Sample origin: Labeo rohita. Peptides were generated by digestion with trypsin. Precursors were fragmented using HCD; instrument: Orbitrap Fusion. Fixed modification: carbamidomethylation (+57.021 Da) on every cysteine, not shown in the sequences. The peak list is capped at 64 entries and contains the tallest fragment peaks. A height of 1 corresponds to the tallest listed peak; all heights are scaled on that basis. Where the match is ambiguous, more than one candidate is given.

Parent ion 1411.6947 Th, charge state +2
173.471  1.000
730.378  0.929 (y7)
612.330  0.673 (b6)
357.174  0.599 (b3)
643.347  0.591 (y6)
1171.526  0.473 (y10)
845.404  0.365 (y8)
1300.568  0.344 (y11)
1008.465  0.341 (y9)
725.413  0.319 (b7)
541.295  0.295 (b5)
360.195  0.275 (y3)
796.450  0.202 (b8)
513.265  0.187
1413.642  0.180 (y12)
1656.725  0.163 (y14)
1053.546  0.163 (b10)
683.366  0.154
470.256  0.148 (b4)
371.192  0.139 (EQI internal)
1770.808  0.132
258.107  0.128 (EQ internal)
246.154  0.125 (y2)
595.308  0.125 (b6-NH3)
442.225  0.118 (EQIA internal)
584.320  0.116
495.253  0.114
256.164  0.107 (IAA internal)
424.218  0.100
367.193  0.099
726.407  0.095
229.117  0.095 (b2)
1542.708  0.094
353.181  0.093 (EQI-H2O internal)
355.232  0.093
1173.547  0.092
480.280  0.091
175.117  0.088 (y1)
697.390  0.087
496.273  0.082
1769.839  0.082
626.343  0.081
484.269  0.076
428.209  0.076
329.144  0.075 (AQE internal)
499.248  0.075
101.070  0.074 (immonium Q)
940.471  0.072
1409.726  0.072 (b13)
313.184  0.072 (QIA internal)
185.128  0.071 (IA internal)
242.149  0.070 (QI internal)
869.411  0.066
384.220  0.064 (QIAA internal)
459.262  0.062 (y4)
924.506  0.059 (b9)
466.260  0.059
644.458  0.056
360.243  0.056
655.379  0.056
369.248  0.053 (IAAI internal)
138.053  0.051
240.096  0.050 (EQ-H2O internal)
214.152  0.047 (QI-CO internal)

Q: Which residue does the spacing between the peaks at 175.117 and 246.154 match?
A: The difference is 71.037, which corresponds to alanine (A), residue mass 71.037.

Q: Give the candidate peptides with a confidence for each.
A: VEQIAAIAQELNELEYYDSPSVNAR (99%)

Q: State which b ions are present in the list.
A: b2, b3, b4, b5, b6, b7, b8, b9, b10 and b13.